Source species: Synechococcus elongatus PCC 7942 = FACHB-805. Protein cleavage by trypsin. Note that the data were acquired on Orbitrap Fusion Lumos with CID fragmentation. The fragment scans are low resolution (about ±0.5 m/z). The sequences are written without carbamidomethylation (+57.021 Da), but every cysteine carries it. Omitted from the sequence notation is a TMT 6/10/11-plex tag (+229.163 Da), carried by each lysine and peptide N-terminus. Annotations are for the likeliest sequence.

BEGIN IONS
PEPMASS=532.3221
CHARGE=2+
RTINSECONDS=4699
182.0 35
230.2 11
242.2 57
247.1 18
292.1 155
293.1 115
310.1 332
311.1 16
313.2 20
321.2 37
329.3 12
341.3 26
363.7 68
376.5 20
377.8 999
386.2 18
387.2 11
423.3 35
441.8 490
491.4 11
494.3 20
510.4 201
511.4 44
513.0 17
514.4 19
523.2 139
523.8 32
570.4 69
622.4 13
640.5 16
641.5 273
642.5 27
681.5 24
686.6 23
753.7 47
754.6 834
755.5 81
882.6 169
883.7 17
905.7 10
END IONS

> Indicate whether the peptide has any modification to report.
The answer is no.

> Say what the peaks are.
182.0 -> y1, 310.1 -> y2, 423.3 -> y3, 494.3 -> y4, 329.3 -> b1, 570.4 -> b3, 641.5 -> b4, 754.6 -> b5, 882.6 -> b6, 292.1 -> y2-H2O, 523.2 -> precursor-H2O++, 642.5 -> b4 iso1, 755.5 -> b5 iso1, 883.7 -> b6 iso1

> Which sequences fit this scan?
1) VLQAIQY, 0.99

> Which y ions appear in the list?
y1, y2, y3 and y4.

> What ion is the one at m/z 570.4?
The peak at m/z 570.4 belongs to b3, i.e. the first 3 residues (VLQ), charge 1+.